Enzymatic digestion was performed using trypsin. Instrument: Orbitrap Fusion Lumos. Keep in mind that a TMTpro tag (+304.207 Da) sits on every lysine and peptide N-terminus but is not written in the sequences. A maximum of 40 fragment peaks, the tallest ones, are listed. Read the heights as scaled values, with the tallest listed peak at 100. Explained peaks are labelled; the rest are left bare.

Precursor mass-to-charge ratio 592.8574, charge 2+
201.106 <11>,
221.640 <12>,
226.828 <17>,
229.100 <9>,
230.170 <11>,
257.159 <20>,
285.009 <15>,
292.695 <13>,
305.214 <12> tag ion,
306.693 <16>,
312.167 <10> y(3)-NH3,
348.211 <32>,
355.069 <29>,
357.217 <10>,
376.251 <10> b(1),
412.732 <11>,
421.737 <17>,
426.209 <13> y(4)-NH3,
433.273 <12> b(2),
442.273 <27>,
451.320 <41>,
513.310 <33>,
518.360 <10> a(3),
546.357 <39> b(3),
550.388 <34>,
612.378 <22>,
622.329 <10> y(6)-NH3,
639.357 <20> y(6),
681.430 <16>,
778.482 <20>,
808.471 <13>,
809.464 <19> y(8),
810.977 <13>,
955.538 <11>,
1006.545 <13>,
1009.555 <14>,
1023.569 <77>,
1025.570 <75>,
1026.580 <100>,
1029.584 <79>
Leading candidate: AGLPVNGPR [90%]
Mods: only the fixed ones | Chemical formula: C46[13C]7H90N14[15N]2O14 | Precursor mass error: +0.4 ppm | Order not fixed by the main ion series: P4-R9